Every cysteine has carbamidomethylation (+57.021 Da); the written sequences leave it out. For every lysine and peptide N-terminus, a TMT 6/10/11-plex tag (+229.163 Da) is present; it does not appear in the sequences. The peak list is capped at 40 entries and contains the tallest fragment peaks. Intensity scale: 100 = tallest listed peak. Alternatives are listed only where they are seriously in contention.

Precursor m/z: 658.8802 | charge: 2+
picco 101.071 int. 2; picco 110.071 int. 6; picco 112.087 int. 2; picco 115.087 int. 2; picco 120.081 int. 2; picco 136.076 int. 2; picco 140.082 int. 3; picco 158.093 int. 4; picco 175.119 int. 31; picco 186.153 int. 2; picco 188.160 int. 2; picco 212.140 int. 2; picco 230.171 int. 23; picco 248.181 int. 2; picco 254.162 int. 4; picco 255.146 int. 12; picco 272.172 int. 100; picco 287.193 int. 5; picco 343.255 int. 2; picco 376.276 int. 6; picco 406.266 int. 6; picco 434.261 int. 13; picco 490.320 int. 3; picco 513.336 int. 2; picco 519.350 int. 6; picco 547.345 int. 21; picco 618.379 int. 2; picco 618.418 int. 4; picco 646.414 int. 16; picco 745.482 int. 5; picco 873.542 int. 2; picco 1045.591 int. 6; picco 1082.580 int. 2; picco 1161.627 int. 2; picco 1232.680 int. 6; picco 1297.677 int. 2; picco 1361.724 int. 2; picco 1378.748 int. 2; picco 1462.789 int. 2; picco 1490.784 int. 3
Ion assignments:
101.071 imm. Q
112.087 imm. R-NH3
120.081 imm. F
158.093 y1-NH3
175.119 y1
230.171 intact tag
254.162 y2-H2O
255.146 y2-NH3
272.172 y2
287.193 b1
406.266 a2
434.261 b2
519.350 a3
547.345 b3
618.418 a4
646.414 b4
745.482 b5
873.542 b6
1045.591 b8
Proposed peptide: GFLVVQGDPR, probability 99%
Mods: only the fixed ones
Monoisotopic mass: 1315.7451 Da
Error: +0.5 ppm
Bond coverage: 8 of 9
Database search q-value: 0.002
Protein: Sortilin-related receptor (SORL1, Q92673)
Position in protein: 47-56
Precursor neutral mass: 1315.746 Da
Order not fixed by the main ion series: G7-D8

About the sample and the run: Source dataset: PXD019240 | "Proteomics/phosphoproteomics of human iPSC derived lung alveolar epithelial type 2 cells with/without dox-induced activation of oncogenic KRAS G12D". Species: Homo sapiens. Sample conditions: strain: iPSC line with NKX2-1 GFP and SFTPC tdTomato reporters; material: iPSC-derived alveolar epithelial type 2 cells; genotype: doxycycline-inducible KRAS G12D in AAVS1; extract: whole proteome; tmt mix: doxycycline vs vehicle. Digest: trypsin. Instrument: Q Exactive HF-X. Note that fragments of known charge are reported as if singly charged.